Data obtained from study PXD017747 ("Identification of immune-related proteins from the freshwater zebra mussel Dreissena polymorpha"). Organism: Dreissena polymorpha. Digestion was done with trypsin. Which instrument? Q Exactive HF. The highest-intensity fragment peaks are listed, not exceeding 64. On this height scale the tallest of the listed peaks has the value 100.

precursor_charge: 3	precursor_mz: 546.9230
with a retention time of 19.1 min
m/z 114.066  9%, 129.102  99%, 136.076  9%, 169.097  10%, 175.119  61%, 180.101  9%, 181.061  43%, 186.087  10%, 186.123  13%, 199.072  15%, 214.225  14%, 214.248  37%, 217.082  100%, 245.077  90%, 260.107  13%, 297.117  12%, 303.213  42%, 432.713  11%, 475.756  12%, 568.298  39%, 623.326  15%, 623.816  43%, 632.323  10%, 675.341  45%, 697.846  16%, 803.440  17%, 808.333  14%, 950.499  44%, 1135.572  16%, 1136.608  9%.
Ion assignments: 175.12 y1+ +R, 303.21 y2+ +K, 675.34 y5+ +ENE, 803.44 y6+ +K, 950.50 y7+ +F, 475.76 y7++, 568.30 y9++ +GQ, 632.32 y10++ +Q, 697.85 y11++ +M, 245.08 b2+ +DE, 623.33 y10-H2O++, 623.82 y10-NH3++, 217.08 a2+, 186.09 internal-QG, 260.11 internal-MQ
Assignment: DEMQGQFKENEKR, 99%
Molecular formula: C67H107N21O25S
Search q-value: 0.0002
From protein: Myosin motor domain-containing protein (DPMN_026642, A0A9D4RDQ0)
Taxon: Dreissena polymorpha
Neutral mass: 1637.747 Da
Order taken from the database: D1-E2, G5-Q6, E9-E11